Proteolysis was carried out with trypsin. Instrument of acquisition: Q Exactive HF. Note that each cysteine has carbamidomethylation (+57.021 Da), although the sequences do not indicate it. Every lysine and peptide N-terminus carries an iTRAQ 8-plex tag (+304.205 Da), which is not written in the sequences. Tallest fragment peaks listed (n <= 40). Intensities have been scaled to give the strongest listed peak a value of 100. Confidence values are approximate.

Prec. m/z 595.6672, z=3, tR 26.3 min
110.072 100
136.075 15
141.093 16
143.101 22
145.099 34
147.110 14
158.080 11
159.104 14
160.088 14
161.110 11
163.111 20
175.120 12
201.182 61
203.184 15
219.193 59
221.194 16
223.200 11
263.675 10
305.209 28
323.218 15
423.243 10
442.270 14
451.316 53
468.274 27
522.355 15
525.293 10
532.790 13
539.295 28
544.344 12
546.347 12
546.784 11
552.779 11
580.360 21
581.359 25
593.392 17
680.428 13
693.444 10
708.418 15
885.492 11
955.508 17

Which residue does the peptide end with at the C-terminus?
K = lysine.

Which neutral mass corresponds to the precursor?
Multiplying (m/z − 1.00728) by 3 gives a neutral mass of 1783.980 Da.

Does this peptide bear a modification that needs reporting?
Nope.

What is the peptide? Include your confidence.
{"HIEVGDHIEK": "90%"}

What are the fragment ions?
  110.072 imm H
  305.209 whole tag
  442.270 b1
  451.316 y1
  546.784 b7^2+
  580.360 y2
  693.444 y3
  955.508 b6

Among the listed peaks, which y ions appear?
y1, y2 and y3.